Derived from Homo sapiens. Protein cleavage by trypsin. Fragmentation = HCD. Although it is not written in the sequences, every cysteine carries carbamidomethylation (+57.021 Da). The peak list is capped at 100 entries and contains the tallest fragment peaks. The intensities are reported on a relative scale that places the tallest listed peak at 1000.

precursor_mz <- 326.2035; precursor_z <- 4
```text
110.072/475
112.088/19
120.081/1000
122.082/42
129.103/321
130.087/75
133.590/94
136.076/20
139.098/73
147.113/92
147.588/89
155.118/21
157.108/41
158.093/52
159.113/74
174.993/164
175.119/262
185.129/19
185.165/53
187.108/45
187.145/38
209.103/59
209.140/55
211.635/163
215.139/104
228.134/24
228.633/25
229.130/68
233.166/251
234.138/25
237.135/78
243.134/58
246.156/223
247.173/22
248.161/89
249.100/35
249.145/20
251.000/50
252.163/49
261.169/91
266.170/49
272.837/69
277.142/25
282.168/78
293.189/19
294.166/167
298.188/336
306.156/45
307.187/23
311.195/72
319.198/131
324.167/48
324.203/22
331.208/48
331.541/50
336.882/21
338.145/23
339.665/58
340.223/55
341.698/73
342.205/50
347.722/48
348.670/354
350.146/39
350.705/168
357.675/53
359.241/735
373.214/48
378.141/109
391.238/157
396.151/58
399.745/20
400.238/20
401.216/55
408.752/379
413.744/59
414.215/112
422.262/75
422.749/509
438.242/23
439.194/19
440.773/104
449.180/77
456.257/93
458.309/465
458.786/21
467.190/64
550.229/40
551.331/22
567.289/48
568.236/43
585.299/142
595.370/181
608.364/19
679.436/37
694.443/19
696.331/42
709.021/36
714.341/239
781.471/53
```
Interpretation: RHKVSVHVLAR
Confidence: 99%
Mods: none
Formula: C57H100N22O13
Calculated monoisotopic mass: 1300.7840 Da
Mass error: +0.7 ppm
Matched intensity: 46%
Bond coverage: 9 of 10
Precursor neutral mass: 1300.785 Da
Residues the ladder does not order: R1-H2
Assignments: 175.119 is y1, 246.156 is y2, 359.241 is y3, 458.309 is y4, 595.370 is y5, 298.188 is y5++, 694.443 is y6, 347.722 is y6++, 781.471 is y7, 391.238 is y7++, 440.773 is y8++, 336.882 is y9+++, 294.166 is b2, 147.588 is b2++, 422.262 is b3, 211.635 is b3++, 261.169 is b4++, 608.364 is b5, 422.749 is b7++, 282.168 is b7+++, 157.108 is y1-H2O, 158.093 is y1-NH3, 229.130 is y2-NH3, 277.142 is b2-NH3, 252.163 is b4-H2O++, 413.744 is b7-H2O++, 266.170 is a2, 159.113 is int. VS-CO, 185.129 is int. LA, 187.108 is int. VS, 209.140 is int. VH-CO, 237.135 is int. VH, 306.156 is int. SVH-H2O, 324.167 is int. SVH, 110.072 is Imm-H, 112.088 is Imm-R-NH3